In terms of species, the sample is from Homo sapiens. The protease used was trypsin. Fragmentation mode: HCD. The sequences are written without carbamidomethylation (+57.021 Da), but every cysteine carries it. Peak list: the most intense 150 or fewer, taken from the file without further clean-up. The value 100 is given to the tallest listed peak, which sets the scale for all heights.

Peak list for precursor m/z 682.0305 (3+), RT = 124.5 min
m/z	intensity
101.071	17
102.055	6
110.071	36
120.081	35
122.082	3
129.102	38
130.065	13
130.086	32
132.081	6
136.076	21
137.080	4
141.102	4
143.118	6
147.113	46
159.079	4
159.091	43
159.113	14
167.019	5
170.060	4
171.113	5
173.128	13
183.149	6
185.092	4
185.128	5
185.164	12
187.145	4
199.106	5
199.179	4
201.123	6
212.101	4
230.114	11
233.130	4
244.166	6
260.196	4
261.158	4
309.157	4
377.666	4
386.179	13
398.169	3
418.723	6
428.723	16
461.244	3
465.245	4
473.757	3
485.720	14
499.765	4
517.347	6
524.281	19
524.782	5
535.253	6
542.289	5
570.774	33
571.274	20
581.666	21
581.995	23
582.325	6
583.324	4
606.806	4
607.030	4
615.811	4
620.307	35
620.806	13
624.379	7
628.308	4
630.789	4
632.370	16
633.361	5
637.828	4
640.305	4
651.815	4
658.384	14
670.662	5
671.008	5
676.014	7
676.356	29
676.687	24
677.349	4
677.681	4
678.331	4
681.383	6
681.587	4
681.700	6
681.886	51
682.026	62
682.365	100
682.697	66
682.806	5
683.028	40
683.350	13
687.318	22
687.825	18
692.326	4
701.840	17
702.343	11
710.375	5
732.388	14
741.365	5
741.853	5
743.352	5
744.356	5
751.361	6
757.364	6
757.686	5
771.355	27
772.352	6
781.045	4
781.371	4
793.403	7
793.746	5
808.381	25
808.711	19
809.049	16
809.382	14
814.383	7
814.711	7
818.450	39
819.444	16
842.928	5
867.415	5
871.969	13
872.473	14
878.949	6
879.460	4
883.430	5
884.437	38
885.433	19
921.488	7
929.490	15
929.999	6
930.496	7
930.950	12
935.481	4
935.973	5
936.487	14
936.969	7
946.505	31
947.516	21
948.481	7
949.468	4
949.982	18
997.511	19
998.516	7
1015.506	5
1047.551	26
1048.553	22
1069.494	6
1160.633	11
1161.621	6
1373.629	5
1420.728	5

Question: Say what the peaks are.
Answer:
| m/z | ion |
|---|---|
| 682.37 | precursor+++ isotope |
| 682.70 | precursor+++ 2nd isotope |
| 682.03 | precursor+++ |
| 147.11 | y1 |
| 159.09 | imm. W |
| 683.03 | precursor+++ 3rd isotope |
| 818.45 | y6 |
| 884.44 | b8 |
| 129.10 | y1-H2O |
| 130.09 | y1-NH3 |
| 946.51 | y7 |
| 676.36 | precursor-NH3+++ |
| 771.36 | b7 |
| 1047.55 | y8 |
| 676.69 | precursor-NH3+++ isotope |
| 1048.55 | y8 isotope |
| 947.52 | y7 isotope |
| 524.28 | y8++ |
| 997.51 | b9 |
| 885.43 | b8 isotope |
| 101.07 | imm. Q |
| 632.37 | y5 |
| 929.49 | y16++ |
| 872.47 | y15++ isotope |
| 386.18 | b7++ |
| 871.97 | y15++ |
| 1160.63 | y9 |
| 676.01 | precursor-H2O+++ |
| 930.50 | y16++ 2nd isotope |
| 998.52 | b9 isotope |
| 930.00 | y16++ isotope |
| 772.35 | b7 isotope |
| 517.35 | y4 |
| 867.42 | b8-NH3 |
| 743.35 | a7 |
| 524.78 | y8++ isotope |
| 377.67 | b7-NH3++ |
| 949.47 | b16++ |
| 465.25 | y7-NH3++ |
| 260.20 | y2 |
| 473.76 | y7++ |

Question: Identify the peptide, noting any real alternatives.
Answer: WDGARNAILTQWDRTLK
Assignment confidence: 99%

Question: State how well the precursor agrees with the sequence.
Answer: m/z calculated: 682.0289. Resulting error: +2.3 ppm.

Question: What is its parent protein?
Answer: Dimethylaniline monooxygenase [N-oxide-forming] 4 (FMO4, P31512), residues 479 to 495.

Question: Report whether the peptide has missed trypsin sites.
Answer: 2 found, after R5 and R14.

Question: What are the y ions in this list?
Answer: y1, y2, y4, y5, y6, y7, y8, y9, y15 and y16.